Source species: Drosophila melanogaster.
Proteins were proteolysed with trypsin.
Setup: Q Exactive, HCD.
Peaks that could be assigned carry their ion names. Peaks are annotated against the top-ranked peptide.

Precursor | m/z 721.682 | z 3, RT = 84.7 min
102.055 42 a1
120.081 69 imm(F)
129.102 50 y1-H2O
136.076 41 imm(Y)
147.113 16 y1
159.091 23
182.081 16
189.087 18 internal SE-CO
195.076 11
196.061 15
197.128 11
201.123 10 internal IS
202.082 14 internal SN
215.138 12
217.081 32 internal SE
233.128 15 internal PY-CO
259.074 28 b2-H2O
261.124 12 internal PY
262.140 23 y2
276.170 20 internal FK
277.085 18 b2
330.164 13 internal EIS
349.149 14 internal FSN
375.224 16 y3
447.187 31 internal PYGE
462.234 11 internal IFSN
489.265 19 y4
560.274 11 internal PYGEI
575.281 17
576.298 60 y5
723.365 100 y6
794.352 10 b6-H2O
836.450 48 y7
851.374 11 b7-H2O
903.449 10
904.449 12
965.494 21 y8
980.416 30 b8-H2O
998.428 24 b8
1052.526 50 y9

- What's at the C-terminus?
  Lysine [K].

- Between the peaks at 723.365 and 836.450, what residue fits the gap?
  The interval measures 113.085 and matches leucine or isoleucine (L/I), residue mass 113.084.

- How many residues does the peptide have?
  18 residues in total.

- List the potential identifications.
  EM(ox)FKPYGEISEIFSNLDK
Est. probability: 0.99

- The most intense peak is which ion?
  At m/z 723.365: y6, corresponding to the last 6 residues (FSNLDK), charge 1+.